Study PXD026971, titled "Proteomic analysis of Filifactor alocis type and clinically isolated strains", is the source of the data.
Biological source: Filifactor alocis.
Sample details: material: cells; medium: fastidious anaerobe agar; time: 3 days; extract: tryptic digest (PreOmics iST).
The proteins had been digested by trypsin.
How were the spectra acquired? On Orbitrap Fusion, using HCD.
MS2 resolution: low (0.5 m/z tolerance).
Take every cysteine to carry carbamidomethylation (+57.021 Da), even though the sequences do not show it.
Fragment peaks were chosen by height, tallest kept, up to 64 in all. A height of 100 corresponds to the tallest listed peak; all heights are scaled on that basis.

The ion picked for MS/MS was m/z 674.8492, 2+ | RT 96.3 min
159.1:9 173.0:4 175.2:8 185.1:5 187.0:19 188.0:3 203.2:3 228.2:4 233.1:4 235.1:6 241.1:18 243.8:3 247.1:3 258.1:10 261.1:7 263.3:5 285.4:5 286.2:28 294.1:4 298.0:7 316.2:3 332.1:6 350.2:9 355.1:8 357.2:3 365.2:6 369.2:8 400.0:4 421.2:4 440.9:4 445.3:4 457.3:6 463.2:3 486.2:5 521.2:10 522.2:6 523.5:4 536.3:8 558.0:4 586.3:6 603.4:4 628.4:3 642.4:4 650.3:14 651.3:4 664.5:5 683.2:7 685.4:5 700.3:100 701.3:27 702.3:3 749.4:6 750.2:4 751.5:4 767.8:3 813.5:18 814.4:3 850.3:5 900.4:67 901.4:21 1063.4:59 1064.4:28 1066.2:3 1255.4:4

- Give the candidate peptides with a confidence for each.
  DAVYSIPEIWR
Certainty: very strong, 99%
Other candidates: none

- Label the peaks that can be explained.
  * 175.2 = y1
* 187.0 = b2
* 258.1 = a3
* 286.2 = b3
* 421.2 = a4
* 457.3 = y3-NH3
* 536.3 = b5
* 586.3 = y4-NH3
* 603.4 = y4
* 700.3 = y5
* 701.3 = y5+i
* 813.5 = y6
* 814.4 = y6+i
* 900.4 = y7
* 901.4 = y7+i
* 1063.4 = y8
* 1064.4 = y8+i

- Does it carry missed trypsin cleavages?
  No site was missed.

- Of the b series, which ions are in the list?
  b2, b3 and b5.

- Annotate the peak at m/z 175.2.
  Identity of m/z 175.2: y1 - the last residue (R), charge 1+.

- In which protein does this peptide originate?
  N-acetyl-gamma-glutamyl-phosphate reductase (argC, D6GTX7), residues 129 to 139.